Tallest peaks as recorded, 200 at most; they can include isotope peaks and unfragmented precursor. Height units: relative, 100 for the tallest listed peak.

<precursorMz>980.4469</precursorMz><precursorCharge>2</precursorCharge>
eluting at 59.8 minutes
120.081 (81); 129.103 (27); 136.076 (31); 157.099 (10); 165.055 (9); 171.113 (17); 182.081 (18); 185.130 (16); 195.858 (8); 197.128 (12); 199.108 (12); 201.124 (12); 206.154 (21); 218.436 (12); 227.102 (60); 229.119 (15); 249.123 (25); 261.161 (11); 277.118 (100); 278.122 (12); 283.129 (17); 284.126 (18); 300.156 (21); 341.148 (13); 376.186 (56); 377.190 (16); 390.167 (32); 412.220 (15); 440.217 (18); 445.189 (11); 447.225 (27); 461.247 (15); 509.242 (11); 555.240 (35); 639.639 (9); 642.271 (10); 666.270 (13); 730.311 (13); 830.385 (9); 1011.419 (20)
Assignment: FEVALPEYPEGGVDSSTY (90%)
Modified residues: none; Elemental formula: C89H126N18O32; Monoisotopic mass: 1958.8786 Da; Intensity explained: 76%; Neutral mass: 1958.879 Da; Peptide ends: one end was not made by the enzyme; Stretches of unproven order: F1-E2, L5-Y8, P9-S16
Peak labels: 182.081 y1 +Y; 283.129 y2 +T; 1011.419 y10; 277.118 b2 +FE; 376.186 b3 +V; 447.225 b4 +A; 249.123 a2; 171.113 internal-VA; 185.130 internal-AL; 199.108 internal-PE-CO; 201.124 internal-EV-CO; 227.102 internal-PE; 229.119 internal-EV; 284.126 internal-PEG; 300.156 internal-EVA; 341.148 internal-PEGG; 390.167 internal-PEY; 440.217 internal-PEGGV; 555.240 internal-PEGGVD; 120.081 F immonium; 136.076 Y immonium; 278.122 b2 iso1; 377.190 b3 iso1

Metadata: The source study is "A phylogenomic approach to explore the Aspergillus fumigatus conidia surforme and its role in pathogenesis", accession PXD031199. Experimental condition: material: conidial surface peptides (trypsin shaving); medium: potato dextrose agar. The protease used was trypsin. Measured on Q Exactive HF.